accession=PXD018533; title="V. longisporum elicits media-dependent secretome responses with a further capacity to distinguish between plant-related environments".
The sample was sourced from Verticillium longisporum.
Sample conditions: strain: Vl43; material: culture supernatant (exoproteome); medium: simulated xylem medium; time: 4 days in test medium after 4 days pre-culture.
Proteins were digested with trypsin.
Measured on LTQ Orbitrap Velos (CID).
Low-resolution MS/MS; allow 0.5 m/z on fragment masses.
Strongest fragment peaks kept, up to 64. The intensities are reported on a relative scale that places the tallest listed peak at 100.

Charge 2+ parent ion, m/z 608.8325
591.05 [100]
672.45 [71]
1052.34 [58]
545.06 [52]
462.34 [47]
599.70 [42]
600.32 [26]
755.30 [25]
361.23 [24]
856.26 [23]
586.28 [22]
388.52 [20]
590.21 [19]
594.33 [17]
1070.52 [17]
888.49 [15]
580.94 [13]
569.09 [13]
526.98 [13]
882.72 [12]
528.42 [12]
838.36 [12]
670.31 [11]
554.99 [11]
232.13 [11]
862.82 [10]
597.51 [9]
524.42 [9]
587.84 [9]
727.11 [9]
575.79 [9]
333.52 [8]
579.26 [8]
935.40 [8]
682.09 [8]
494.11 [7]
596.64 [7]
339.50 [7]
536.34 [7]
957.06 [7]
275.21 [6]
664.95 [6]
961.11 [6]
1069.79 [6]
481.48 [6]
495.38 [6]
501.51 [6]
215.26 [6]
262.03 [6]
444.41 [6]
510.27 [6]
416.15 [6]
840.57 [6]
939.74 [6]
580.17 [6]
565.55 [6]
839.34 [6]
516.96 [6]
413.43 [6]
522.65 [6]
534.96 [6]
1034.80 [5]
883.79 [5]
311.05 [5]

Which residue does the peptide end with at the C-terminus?
That is lysine (K).

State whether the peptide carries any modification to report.
Yes; carbamidomethylation on C2.

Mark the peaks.
b2 at 232.13, y5-NH3 at 528.42, y5 at 545.06, precursor-H2O 2+ at 599.70, b5 at 672.45, b9 at 1070.52

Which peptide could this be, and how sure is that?
AC(+57.02)RRQIDGLK
ID confidence: fairly high, 85%
Also possible: none close

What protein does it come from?
Uncharacterized protein (BN1723_001184, A0A0G4NKD4), residues 4 to 13.

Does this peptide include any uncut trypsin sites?
Total missed: 2 (after R3 and R4).

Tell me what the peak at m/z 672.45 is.
The peak at m/z 672.45 belongs to b5, i.e. the first 5 residues (ACRRQ), charge 1+.

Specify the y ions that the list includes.
y5.